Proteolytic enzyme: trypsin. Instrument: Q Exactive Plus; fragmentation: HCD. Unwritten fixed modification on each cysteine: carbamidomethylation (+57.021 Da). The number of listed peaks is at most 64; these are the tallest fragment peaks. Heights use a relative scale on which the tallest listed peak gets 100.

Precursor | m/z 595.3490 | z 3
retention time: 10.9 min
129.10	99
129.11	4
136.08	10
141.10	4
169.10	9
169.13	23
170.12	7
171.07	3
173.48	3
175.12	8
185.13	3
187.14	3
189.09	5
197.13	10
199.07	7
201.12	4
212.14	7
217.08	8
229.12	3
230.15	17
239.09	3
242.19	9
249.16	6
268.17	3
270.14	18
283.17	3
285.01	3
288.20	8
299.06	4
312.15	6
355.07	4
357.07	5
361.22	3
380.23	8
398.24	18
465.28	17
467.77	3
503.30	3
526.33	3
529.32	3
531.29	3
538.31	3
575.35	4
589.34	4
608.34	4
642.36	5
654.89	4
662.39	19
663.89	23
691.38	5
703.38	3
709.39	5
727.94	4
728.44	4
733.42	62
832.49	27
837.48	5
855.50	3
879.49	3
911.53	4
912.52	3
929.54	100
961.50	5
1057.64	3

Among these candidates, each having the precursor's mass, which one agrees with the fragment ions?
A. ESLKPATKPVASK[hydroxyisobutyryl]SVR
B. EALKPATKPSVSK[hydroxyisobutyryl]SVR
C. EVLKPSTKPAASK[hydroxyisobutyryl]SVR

ESLKPATKPVASK[hydroxyisobutyryl]SVR (A). Count the b and y ions that match: 14 for A, 4 for B and 6 for C.

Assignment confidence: 90%
Fragment assignments: 129.11 [Imm-R], 141.10 [int. PA-CO], 169.10 [int. PA], 169.13 [int. PV-CO], 175.12 [y1], 189.09 [a2], 197.13 [int. PV], 199.07 [b2-H2O], 201.12 [int. SL], 212.14 [int. TK-H2O], 217.08 [b2], 230.15 [int. TK], 242.19 [int. LK], 268.17 [int. PVA], 270.14 [int. PAT], 312.15 [b3-H2O], 361.22 [y3], 398.24 [int. KPAT], 465.28 [y8²⁺], 467.77 [b9-H2O²⁺], 529.32 [y9²⁺], 575.35 [y4], 589.34 [precursor-H2O³⁺], 608.34 [b6-H2O], 654.89 [y12-H2O²⁺], 662.39 [y5], 663.89 [y12²⁺], 709.39 [b7-H2O], 727.94 [y13²⁺], 728.44 [y13²⁺ 13C], 733.42 [y6], 832.49 [y7], 837.48 [b8-H2O], 855.50 [b8], 911.53 [y8-H2O], 912.52 [y8-NH3], 929.54 [y8], 1057.64 [y9]